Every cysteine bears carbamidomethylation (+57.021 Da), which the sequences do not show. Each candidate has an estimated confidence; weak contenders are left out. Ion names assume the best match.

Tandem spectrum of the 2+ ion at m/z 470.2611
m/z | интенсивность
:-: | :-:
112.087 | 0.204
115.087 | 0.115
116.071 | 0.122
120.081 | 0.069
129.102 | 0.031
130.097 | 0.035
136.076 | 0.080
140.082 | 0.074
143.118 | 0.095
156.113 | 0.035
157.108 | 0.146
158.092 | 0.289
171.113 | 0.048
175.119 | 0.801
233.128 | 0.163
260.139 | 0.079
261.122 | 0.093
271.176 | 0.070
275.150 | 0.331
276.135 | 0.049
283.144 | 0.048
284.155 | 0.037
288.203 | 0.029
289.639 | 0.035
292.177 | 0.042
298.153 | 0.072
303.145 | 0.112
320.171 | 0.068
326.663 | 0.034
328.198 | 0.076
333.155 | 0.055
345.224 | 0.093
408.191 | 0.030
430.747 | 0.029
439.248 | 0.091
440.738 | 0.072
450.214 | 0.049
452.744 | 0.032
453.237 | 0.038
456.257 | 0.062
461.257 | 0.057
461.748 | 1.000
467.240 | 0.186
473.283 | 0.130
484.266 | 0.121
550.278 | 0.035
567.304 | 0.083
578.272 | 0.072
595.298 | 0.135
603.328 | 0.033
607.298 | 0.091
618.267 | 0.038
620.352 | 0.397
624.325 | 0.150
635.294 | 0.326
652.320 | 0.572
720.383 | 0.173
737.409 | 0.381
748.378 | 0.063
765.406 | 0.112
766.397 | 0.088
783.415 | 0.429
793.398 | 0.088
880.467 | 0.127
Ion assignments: [(175.119, "y1 +R"), (288.203, "y2 +I"), (345.224, "y3 +G"), (473.283, "y4 +Q"), (620.352, "y5 +F"), (783.415, "y6 +Y"), (320.171, "b2 +RY"), (467.240, "b3 +F"), (595.298, "b4 +Q"), (298.153, "b4²⁺"), (652.320, "b5 +G"), (326.663, "b5²⁺"), (765.406, "b6 +I"), (157.108, "y1-H2O"), (158.092, "y1-NH3"), (271.176, "y2-NH3"), (328.198, "y3-NH3"), (456.257, "y4-NH3"), (603.328, "y5-NH3"), (303.145, "b2-NH3"), (450.214, "b3-NH3"), (578.272, "b4-NH3"), (289.639, "b4-NH3²⁺"), (635.294, "b5-NH3"), (748.378, "b6-NH3"), (292.177, "a2"), (439.248, "a3"), (567.304, "a4"), (624.325, "a5"), (737.409, "a6"), (461.257, "p-H2O²⁺"), (461.748, "p-NH3²⁺"), (143.118, "internal GI-CO"), (171.113, "internal GI"), (276.135, "internal FQ"), (333.155, "internal FQG"), (112.087, "R-NH3 immonium"), (120.081, "F immonium"), (136.076, "Y immonium")]
Proposed peptide: RYFQGIR [high, 99%]
Chemical formula: C43H66N14O10 | Calculated mass: 938.5086 Da | Backbone bonds with an ion: 6 of 6

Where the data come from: Experimental condition: run type: standard. Fragmentation used: HCD. Source: synthetic peptides.